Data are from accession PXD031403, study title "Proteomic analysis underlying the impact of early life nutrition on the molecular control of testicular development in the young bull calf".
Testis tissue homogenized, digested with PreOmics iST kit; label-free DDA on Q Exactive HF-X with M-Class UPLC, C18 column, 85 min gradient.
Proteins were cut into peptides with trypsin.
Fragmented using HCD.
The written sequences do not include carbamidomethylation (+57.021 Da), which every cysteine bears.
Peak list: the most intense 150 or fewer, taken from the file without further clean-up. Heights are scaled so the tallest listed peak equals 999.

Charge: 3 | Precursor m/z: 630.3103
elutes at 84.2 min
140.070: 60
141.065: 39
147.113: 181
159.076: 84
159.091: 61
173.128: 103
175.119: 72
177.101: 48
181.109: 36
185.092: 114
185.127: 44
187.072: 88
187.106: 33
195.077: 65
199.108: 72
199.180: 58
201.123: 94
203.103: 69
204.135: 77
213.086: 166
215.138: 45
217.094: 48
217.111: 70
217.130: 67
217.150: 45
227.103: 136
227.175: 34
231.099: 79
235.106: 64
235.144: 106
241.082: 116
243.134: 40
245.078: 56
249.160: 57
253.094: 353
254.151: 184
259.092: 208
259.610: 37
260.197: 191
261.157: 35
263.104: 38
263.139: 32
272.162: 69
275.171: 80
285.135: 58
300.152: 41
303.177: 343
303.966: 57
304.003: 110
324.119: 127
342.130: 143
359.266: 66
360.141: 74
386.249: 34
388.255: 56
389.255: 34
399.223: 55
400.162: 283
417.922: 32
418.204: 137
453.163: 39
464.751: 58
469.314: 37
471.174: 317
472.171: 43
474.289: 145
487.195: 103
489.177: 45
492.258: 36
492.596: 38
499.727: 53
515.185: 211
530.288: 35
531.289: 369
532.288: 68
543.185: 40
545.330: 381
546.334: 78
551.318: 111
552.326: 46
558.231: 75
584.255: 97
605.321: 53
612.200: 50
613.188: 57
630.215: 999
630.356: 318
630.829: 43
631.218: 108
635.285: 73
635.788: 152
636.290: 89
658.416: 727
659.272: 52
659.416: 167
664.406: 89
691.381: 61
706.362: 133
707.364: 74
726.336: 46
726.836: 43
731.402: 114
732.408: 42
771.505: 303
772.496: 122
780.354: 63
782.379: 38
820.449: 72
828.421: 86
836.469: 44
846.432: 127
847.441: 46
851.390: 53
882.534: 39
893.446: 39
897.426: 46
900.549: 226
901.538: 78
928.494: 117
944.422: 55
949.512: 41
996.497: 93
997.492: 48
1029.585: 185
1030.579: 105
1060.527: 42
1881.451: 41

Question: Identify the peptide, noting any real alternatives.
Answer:
1. ASLLADEEDVDTVLDQR [0.99]

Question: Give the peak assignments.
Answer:
* 141.065 = b2-H2O
* 159.076 = b2
* 175.119 = y1
* 254.151 = b3-H2O
* 272.162 = b3
* 303.177 = y2
* 418.204 = y3
* 531.289 = y4
* 532.288 = y4 13C
* 731.402 = y6
* 732.408 = y6 13C
* 828.421 = y7-H2O
* 846.432 = y7
* 847.441 = y7 13C
* 944.422 = b9
* 1060.527 = y9

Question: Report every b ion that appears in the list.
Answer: b2, b3 and b9.